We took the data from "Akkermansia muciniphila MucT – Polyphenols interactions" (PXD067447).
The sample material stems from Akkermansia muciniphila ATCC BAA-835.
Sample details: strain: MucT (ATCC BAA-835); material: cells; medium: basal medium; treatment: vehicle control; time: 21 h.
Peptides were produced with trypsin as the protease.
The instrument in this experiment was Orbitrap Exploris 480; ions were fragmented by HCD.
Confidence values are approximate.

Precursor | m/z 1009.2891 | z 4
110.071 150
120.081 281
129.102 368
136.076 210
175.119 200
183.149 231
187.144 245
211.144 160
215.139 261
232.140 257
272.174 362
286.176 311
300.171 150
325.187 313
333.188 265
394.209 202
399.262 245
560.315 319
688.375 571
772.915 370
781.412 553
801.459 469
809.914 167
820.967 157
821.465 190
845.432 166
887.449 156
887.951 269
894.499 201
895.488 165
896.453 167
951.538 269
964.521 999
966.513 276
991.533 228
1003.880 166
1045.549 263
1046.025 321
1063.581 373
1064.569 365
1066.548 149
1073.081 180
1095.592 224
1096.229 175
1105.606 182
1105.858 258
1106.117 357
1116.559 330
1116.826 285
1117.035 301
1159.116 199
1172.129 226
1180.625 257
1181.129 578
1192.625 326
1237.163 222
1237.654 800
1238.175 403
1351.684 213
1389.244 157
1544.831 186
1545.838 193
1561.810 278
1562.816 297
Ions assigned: 120.081: imm(F), 136.076: imm(Y), 175.119: y1+, 183.149: int(LP-CO), 187.144: a2+, 211.144: int(LP), 215.139: b2+, 232.140: y2+, 286.176: b3+, 325.187: int(PLN), 333.188: y3+, 399.262: b4+, 560.315: y5+, 688.375: y6+, 781.412: y13++, 801.459: y7+, 820.967: b16++, 821.465: b16++ M+1, 894.499: b17++, 964.521: y8+, 1063.581: y9+, 1180.625: b22++, 1181.129: b22++ M+1, 1237.163: b23++, 1351.684: y11+, 1561.810: y13+, 1562.816: y13+ M+1
Likeliest peptide: TLALVGKNSKGELTLDFINESELPLNC(+71.04)VYIQNLTGR
Confidence: uncertain
Other possibilities: none